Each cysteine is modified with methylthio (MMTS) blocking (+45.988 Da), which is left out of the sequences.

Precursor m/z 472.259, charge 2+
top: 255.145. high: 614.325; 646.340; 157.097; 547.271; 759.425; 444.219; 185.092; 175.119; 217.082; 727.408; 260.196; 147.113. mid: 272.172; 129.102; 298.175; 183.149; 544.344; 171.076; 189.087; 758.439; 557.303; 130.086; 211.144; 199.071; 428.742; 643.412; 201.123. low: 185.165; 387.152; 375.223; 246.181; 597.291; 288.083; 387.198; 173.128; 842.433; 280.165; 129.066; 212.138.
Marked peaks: {"129.102": "y1-H2O", "130.086": "y1-NH3", "147.113": "y1", "157.097": "a2", "185.092": "b2", "260.196": "y2", "280.165": "b3-H2O", "288.083": "internal-GDD", "298.175": "b3", "375.223": "y3", "387.152": "internal-VGDD", "428.742": "y8 2+", "547.271": "y5", "597.291": "internal-PLVGDD", "646.340": "y6", "759.425": "y7"}
Top candidate: SPLVGDDLK
ID confidence: almost certain
Mods: none
Intensity explained: 42%
Bonds covered: 7 of 8
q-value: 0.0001
Measured neutral mass: 942.503 Da
Likely interfering peptide: TDLGLGPDR, 2+, precursor 472.25. Ions: y1 175.119, b2 217.082, y3 387.198, y4 444.219, y5 557.303, y6 614.325, y7 727.408, y8 842.433

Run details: Taxon: Marchantia polymorpha. Protein digestion was performed with trypsin. Spectra from Orbitrap Exploris 480, fragmentation method HCD.